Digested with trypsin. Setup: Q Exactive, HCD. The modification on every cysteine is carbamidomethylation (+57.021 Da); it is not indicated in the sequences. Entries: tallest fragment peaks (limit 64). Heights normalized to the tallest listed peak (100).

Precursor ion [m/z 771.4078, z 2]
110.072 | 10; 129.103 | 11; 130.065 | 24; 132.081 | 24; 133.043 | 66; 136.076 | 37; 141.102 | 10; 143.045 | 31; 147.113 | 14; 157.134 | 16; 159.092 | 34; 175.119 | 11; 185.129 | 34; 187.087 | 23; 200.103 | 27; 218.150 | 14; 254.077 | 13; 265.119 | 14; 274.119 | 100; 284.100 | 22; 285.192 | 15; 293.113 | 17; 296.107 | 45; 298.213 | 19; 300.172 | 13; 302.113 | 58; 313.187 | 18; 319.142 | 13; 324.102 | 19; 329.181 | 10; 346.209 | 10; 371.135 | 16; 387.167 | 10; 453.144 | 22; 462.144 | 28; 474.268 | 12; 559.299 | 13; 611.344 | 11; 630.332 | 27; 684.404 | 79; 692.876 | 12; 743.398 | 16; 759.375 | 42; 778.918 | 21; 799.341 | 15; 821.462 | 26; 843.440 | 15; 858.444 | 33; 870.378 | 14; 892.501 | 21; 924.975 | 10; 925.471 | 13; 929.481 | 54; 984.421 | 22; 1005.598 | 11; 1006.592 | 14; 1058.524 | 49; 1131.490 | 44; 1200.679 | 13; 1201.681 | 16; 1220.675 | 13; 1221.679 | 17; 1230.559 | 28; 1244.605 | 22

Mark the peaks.
  175.12 y1 +R
  559.30 y4 +QQQ
  630.33 y5 +A
  759.38 y6 +E
  858.44 y7 +V
  929.48 y8 +A
  1058.52 y9 +E
  1244.61 y10 +W
  185.13 b2 +AL
  298.21 b3 +L
  157.13 a2
  387.17 internal WEA
  159.09 immonium W

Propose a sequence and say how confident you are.
* ALLWEAVEAQQQR 99%
Further peaks fit a co-eluting peptide: DWCYEATYSQLAHPIQQAK (3+), giving y1 147.11, y2 218.15, b2 302.11, y3 346.21, b3 462.14, y4 474.27, y6 684.40, y7 821.46, y8 892.50, y11 1220.68